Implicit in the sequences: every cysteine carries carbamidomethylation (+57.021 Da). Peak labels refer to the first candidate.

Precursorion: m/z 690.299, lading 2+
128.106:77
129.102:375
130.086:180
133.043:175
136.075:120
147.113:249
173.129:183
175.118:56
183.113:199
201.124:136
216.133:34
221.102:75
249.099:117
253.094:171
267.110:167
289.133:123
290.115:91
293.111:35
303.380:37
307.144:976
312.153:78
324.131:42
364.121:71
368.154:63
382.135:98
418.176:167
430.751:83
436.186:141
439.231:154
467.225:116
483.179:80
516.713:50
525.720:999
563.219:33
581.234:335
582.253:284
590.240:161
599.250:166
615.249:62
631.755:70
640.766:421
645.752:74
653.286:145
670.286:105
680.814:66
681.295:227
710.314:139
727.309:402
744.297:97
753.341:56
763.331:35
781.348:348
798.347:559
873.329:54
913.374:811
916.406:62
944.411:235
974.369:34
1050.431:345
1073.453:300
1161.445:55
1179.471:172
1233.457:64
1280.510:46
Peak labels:
147.113	y1
307.144	y2
436.186	y3
599.250	y4
670.286	y5
727.309	y6
798.347	y7
913.374	y8
1050.431	y9
525.720	y9++
1179.471	y10
590.240	y10++
640.766	y11++
201.124	b2
467.225	b4
582.253	b5
653.286	b6
710.314	b7
781.348	b8
944.411	b9
1073.453	b10
129.102	y1-H2O
130.086	y1-NH3
289.133	y2-H2O
290.115	y2-NH3
418.176	y3-H2O
581.234	y4-H2O
516.713	y9-H2O++
631.755	y11-H2O++
183.113	b2-H2O
312.153	b3-H2O
763.331	b8-H2O
173.129	a2
439.231	a4
681.295	p-H2O++
249.099	internal EH-H2O
253.094	internal HD
267.110	internal EH
293.111	internal YE
324.131	internal HDA
368.154	internal TEH
382.135	internal EHD
133.043	immonium C(cam)
136.075	immonium Y
Candidates, best first: {"VTEHDAGAYECK": "99%"}
Mods: only the fixed ones | Elemental formula: C57H86N16O22S | Theoretical neutral mass: 1378.5823 Da | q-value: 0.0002 | From protein: Multiple epidermal growth factor-like domains protein 6 (Megf6, A0A2B4RGT2) | Protein's organism: Stylophora pistillata | Residues the ladder does not order: none

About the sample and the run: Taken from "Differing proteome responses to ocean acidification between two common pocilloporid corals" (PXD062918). Derived from Stylophora pistillata. The sample: material: whole body tissue; treatment: seawater pCO2 ~480 ppm (control); time: 62 days; medium: seawater at 28 C; method: Q Exactive HF, label-free. Digestion of the proteins employed trypsin. Method used for fragmentation: HCD.